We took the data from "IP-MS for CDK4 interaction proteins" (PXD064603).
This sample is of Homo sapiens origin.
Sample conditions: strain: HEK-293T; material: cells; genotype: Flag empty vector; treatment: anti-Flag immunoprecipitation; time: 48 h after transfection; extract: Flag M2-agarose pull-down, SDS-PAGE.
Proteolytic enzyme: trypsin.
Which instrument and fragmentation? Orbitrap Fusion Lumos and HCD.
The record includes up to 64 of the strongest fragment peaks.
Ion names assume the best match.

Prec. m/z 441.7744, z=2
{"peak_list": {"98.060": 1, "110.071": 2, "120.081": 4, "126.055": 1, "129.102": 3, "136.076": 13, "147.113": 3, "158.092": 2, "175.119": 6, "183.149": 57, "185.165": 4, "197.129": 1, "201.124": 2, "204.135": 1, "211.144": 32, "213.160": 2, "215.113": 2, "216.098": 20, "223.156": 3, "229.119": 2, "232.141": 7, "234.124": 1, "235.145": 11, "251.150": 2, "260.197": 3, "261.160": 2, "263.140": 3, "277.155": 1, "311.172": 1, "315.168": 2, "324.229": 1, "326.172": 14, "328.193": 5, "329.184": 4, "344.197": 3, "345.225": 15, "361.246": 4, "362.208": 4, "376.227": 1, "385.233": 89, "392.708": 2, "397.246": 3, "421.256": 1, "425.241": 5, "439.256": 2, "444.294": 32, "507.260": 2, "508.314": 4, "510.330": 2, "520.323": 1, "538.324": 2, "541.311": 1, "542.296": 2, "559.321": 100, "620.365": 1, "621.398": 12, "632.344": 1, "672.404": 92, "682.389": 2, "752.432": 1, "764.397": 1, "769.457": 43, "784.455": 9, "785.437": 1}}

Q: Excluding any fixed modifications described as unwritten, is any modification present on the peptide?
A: No modification to report.

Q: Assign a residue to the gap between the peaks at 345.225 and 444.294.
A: The peaks are 99.069 apart, matching valine (V) with residue mass 99.068.

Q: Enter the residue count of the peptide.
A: Residue count: 8.

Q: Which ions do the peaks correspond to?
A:
| m/z | ion |
|---|---|
| 158.092 | y1-NH3 |
| 175.119 | y1 |
| 183.149 | a2 |
| 185.165 | internal VL-CO |
| 201.124 | internal LD-CO |
| 211.144 | b2 |
| 213.160 | internal VL |
| 215.113 | y2-NH3 |
| 229.119 | internal LD |
| 232.141 | y2 |
| 324.229 | b3 |
| 326.172 | internal PLD |
| 345.225 | y3 |
| 376.227 | y7-H2O^2 |
| 385.233 | y7^2 |
| 425.241 | internal PLDV |
| 439.256 | b4 |
| 444.294 | y4 |
| 510.330 | a5 |
| 538.324 | b5 |
| 541.311 | y5-H2O |
| 542.296 | y5-NH3 |
| 559.321 | y5 |
| 672.404 | y6 |
| 752.432 | y7-NH3 |
| 769.457 | y7 |

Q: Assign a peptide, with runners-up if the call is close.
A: LPLDVLGR (prob. 99%)